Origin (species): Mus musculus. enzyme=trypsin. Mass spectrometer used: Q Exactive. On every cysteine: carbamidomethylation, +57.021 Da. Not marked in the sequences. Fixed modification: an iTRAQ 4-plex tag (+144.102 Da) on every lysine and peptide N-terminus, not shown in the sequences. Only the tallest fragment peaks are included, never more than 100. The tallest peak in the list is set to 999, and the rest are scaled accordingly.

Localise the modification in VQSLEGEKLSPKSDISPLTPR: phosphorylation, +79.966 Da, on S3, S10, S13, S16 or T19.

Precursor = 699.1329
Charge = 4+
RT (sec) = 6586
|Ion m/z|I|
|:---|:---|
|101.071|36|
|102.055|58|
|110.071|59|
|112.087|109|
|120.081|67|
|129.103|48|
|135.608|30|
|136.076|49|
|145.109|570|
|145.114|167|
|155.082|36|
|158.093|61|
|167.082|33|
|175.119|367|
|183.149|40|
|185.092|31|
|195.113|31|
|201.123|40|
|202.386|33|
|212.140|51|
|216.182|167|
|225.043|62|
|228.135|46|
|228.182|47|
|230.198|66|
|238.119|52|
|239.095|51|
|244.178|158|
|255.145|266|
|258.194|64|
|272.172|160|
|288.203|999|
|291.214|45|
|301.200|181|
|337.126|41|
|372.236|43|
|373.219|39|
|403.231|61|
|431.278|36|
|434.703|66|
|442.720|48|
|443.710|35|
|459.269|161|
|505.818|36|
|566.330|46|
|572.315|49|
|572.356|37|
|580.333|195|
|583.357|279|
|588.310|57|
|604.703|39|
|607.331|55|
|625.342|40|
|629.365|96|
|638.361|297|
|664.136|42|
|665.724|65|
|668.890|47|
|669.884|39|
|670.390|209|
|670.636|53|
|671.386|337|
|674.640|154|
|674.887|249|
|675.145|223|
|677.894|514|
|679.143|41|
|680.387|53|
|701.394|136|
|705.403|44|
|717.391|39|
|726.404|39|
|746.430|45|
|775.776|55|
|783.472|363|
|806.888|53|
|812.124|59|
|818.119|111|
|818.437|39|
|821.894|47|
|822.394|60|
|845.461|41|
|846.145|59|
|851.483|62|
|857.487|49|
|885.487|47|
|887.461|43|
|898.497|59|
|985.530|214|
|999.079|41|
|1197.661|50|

Site assignment: S10 (VQSLEGEKLS(+79.97)PKSDISPLTPR). The site that agrees with y10++ at 629.365, y11++ at 677.894 and y9 at 985.530 is S10 and not S13. The observation of y11++ at 677.894, y7 at 783.472 and y9 at 985.530 is consistent with S10 and inconsistent with S16. When tested against b3 at 459.269, b8++ at 580.333 and b5 at 701.394, the placement at S10 holds and the placement at S3 does not.

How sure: 99%
Annotation:
m/z 101.07: Q immonium
m/z 102.06: E immonium
m/z 112.09: R-NH3 immonium
m/z 145.11: tag ion
m/z 158.09: y1-NH3
m/z 167.08: int SP-H2O
m/z 175.12: y1
m/z 185.09: int SP
m/z 201.12: int SL
m/z 216.18: a1
m/z 244.18: b1
m/z 255.15: y2-NH3
m/z 272.17: y2
m/z 372.24: b2
m/z 373.22: y3
m/z 431.28: a3
m/z 459.27: b3
m/z 566.33: y5-NH3
m/z 572.32: int PKSD
m/z 572.36: b4
m/z 580.33: b8++
m/z 583.36: y5
m/z 588.31: int EGEK
m/z 629.37: y10++
m/z 668.89: y11-H2O++
m/z 670.39: y6
m/z 671.39: b10-H3PO4++
m/z 674.64: prec-H3PO4++++
m/z 674.89: prec-H3PO4++++ iso1
m/z 677.89: y11++
m/z 701.39: b5
m/z 783.47: y7
m/z 887.46: b7
m/z 898.50: y8
m/z 985.53: y9